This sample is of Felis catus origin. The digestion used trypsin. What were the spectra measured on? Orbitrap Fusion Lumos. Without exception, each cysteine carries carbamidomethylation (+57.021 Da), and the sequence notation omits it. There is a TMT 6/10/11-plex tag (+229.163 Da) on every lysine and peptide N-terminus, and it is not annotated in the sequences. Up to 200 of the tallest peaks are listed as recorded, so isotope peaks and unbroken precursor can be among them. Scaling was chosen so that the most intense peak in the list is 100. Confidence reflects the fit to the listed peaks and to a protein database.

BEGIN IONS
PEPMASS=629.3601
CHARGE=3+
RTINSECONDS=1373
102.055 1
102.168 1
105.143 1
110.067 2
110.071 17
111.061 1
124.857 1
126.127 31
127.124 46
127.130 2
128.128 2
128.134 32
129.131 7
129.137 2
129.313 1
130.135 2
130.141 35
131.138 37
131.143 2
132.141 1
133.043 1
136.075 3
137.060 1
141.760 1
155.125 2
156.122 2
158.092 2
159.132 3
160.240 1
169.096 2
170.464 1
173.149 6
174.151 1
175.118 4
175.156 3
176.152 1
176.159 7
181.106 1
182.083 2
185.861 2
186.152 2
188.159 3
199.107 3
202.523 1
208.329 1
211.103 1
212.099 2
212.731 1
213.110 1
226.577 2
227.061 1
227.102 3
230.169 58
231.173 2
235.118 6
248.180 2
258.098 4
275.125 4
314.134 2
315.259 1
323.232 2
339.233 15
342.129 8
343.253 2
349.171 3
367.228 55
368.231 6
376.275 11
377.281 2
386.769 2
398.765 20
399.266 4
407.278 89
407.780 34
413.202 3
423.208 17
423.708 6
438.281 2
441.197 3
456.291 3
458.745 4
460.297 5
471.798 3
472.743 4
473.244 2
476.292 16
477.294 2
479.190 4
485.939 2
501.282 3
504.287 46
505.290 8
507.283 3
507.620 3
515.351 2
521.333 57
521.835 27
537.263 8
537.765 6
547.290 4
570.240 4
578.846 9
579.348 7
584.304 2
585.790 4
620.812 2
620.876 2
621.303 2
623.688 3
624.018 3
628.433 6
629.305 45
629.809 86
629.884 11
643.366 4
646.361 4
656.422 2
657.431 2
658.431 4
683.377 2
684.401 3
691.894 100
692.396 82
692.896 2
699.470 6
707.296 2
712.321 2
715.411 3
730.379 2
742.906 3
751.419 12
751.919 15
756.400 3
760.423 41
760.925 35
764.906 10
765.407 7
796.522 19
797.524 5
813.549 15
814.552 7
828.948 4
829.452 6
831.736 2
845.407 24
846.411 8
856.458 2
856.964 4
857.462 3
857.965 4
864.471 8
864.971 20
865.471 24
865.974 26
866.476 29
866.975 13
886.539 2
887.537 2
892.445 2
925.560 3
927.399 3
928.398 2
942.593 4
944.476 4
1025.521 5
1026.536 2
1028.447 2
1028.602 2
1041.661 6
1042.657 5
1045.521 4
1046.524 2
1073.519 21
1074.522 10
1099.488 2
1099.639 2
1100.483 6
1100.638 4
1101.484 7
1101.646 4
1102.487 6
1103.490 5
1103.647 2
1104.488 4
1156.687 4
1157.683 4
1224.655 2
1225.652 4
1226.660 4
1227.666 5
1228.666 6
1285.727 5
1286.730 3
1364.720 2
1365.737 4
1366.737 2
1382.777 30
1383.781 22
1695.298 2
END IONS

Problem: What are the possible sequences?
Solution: HHPEDVEPALRK, very strong

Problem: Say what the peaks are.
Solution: 691.894 is y10^2, 407.278 is y5^2, 692.396 is y10^2+i, 230.169 is intact tag, 521.333 is y7^2, 367.228 is b1, 504.287 is b2, 127.124 is reporter, 760.423 is y11^2, 131.138 is reporter, 130.141 is reporter, 760.925 is y11^2+i, 407.780 is y5^2+i, 128.134 is reporter, 126.127 is reporter, 1382.777 is y10, 521.835 is y7^2+i, 845.407 is b5, 1383.781 is y10+i, 1073.519 is b7, 398.765 is y5-NH3^2, 796.522 is y5-NH3, 423.208 is b5^2, 110.071 is Imm-H, 476.292 is a2, 751.919 is y11-H2O^2+i, 813.549 is y5, 339.233 is a1, 751.419 is y11-H2O^2, 376.275 is y1, 1074.522 is b7+i, 578.846 is y8^2, 505.290 is b2+i, 846.411 is b5+i, 342.129 is int(PED), 537.263 is b7^2, 579.348 is y8^2+i, 814.552 is y5+i, 129.131 is reporter, 1041.661 is y7, 235.118 is int(HP), 368.231 is b1+i, 537.765 is b7^2+i, 423.708 is b5^2+i, 699.470 is y4-NH3, 1285.727 is y9, 797.524 is y5-NH3+i, 1042.657 is y7+i, 570.240 is int(PEDVE), 944.476 is b6, 1156.687 is y8, 1157.683 is y8+i, 399.266 is y5-NH3^2+i, 585.790 is b8^2, 942.593 is y6, 1045.521 is a7, 472.743 is b6^2, 479.190 is int(HPED), 643.366 is y9^2, 441.197 is int(PEDV), 1286.730 is y9+i, 227.102 is int(PE), 471.798 is y6^2, 507.620 is y11^3+i, 623.688 is p-NH3^3, 507.283 is y11^3, 624.018 is p-NH3^3+i, 199.107 is int(PE-CO), 925.560 is y6-NH3, 323.232 is y3^2, 128.128 is reporter, 127.130 is reporter, 473.244 is b6^2+i, 621.303 is b9^2, 169.096 is int(PA), 730.379 is b4, 683.377 is y10-NH3^2, 129.137 is reporter, 515.351 is y2-NH3, 1046.524 is a7+i, 477.294 is a2+i, 231.173 is intact tag+i, 438.281 is int(PALR), 377.281 is y1+i, 692.896 is y10^2+2i, 130.135 is reporter, 131.143 is reporter, 132.141 is reporter+i, 102.055 is Imm-E